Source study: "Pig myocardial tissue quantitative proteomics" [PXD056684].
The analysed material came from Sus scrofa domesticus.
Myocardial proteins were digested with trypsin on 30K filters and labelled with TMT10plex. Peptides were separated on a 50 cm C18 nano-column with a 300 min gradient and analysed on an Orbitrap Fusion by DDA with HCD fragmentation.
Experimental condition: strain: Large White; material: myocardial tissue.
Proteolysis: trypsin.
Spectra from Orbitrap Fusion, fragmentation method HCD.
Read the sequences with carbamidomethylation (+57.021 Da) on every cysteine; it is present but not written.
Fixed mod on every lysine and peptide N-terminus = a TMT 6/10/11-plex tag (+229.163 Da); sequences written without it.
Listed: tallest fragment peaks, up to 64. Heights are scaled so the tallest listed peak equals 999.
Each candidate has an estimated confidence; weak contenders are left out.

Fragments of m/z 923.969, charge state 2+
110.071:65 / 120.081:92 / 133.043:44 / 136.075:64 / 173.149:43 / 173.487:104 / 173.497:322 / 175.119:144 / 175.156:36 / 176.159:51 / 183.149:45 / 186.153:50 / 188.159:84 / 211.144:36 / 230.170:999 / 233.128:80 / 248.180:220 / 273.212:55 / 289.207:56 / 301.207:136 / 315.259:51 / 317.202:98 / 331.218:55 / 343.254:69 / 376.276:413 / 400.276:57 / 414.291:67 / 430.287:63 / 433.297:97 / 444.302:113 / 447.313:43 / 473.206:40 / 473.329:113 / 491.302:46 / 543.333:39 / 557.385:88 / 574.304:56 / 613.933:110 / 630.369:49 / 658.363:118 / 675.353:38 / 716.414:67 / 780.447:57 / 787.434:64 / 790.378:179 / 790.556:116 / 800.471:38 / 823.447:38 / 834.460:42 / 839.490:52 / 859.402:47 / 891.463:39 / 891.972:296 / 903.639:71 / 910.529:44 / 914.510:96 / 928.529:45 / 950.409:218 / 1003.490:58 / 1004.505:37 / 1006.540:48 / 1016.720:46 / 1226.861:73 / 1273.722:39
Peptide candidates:
  ALEDM(ox)FDAFEGK (confidence 0.99)
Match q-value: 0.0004 | Precursor neutral mass: 1845.923 Da | Order taken from the database: M5-D7, A8-E10
Annotation: 230.17 is whole tag; 376.28 is y1; 891.97 is prec-64^2+; 301.21 is b1; 658.36 is b4; 433.30 is y2; 120.08 is immonium F; 414.29 is b2; 1003.49 is b7-64; 780.45 is y5; 273.21 is a1; 630.37 is a4; 543.33 is b3